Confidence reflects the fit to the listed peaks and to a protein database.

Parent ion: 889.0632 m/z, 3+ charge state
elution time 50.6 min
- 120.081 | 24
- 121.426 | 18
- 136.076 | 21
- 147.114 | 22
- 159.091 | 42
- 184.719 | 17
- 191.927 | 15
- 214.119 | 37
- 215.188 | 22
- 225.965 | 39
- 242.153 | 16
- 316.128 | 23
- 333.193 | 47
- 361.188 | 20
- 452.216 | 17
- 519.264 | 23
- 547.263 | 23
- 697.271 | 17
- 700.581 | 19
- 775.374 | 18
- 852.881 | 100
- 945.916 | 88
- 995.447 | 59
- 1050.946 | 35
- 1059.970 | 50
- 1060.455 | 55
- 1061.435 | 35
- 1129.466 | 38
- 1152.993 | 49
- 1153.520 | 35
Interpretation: VGGFWEVGEPNNHINEDC(+57.02)GYMIK (probable, 90%)
Modified residues: carbamidomethylation on C18
Theoretical neutral mass: 2664.1737 Da
Bond coverage: 8 of 22
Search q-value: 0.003
Precursor neutral mass: 2664.168 Da
Peak assignments:
ion	m/z
Imm-F	120.081
Imm-Y	136.076
y1	147.114
Imm-W	159.091
b3	214.119
WE internal	316.128
a4	333.193
b4	361.188
b5	547.263
b7	775.374
y14++	852.881
y16++	945.916
y17++	995.447
y18-H2O++	1050.946
y18++	1059.970
y9	1129.466
y19++	1152.993

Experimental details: Species: Scophthalmus maximus. Conditions of this sample: material: liver lipid droplets; time: 48 hours post-injection; treatment: PBS injection (control). Digestion protease: trypsin. Spectra were acquired by HCD fragmentation; the instrument was Q Exactive HF.